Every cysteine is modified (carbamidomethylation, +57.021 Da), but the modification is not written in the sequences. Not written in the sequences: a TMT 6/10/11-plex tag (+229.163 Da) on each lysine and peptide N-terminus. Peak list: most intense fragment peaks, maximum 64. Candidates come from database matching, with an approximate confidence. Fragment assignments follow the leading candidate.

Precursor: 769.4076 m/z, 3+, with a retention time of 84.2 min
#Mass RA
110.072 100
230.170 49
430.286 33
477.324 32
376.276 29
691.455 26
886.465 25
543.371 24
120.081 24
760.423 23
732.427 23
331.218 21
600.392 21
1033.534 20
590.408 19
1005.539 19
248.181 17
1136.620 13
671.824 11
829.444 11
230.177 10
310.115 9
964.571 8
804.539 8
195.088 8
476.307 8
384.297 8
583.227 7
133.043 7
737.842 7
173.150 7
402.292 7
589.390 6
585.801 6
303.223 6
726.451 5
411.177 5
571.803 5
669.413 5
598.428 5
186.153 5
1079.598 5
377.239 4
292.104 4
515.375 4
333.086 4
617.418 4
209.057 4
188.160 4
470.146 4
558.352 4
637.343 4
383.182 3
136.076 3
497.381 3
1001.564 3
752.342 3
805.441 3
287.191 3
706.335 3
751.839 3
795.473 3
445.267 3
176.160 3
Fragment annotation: 376.276 y1 | 477.324 y2 | 590.408 y3 | 691.455 y4 | 804.539 y5 | 964.571 y6 | 1079.598 y7 | 1136.620 y8 | 637.343 y9^2+ | 331.218 b1 | 430.286 b2 | 543.371 b3 | 600.392 b4 | 760.423 b5 | 829.444 b6 | 886.465 b7 | 1033.534 b8 | 585.801 b9^2+ | 671.824 b11^2+ | 751.839 b12^2+ | 287.191 y3-NH3^2+ | 303.223 a1 | 402.292 a2 | 515.375 a3 | 732.427 a5 | 1005.539 a8 | 195.088 HG internal | 310.115 HGD internal | 333.086 GDC internal | 411.177 S[Dehydrated]GFH internal | 470.146 HGDC internal | 110.072 H immonium | 120.081 F immonium | 133.043 C(cam) immonium | 230.170 whole tag | 752.342 b12^2+ M+1
Likeliest peptide: TVIGCS[Dehydrated]GFHGDCLTLTK
Conf.: 0.90
Mods: dehydration on S6 | Mass error: +2.0 ppm | Explained intensity: 81% | Bonds covered: 16 of 16 | Protein match: Proteasome subunit beta type-1 (PSMB1, P20618) | Species: Homo sapiens | Neutral mass: 2305.201 Da | Residues whose order the peaks leave open: none

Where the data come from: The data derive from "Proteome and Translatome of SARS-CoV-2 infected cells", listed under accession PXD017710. The sample was obtained from Homo sapiens. Experimental condition: run type: fraction series; material: cells; fraction: 8. The proteins had been digested by trypsin. Measured on Q Exactive HF (HCD).